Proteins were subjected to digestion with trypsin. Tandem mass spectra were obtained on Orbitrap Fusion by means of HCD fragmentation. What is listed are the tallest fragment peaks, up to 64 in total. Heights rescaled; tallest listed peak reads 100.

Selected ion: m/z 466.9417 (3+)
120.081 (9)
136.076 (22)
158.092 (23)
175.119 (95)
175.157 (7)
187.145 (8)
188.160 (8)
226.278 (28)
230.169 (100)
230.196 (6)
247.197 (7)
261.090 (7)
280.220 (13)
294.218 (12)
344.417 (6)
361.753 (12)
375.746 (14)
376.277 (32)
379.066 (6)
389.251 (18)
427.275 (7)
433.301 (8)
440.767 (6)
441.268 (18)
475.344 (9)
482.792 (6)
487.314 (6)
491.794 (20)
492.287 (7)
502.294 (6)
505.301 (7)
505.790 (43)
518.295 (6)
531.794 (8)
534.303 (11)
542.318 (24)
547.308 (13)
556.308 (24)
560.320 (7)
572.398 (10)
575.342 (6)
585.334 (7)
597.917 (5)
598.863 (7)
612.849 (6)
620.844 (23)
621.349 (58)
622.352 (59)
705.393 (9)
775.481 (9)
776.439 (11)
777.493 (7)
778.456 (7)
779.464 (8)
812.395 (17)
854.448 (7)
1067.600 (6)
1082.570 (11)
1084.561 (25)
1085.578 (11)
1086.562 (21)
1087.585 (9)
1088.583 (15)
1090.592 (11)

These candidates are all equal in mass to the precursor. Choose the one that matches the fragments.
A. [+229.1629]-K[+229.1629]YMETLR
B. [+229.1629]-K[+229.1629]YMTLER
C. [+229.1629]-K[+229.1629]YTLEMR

A, [+229.1629]-K[+229.1629]YMETLR. Number of matched b and y ions: 10 for A, 8 for B and 5 for C.

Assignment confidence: 0.98
Peak labels: 136.076 = imm Y; 158.092 = y1-NH3; 175.119 = y1; 230.169 = whole tag; 294.218 = b1++; 375.746 = b2++; 389.251 = y3; 441.268 = b3++; 505.790 = b4++; 518.295 = y4; 547.308 = b5-H2O++; 556.308 = b5++; 612.849 = b6++; 812.395 = y6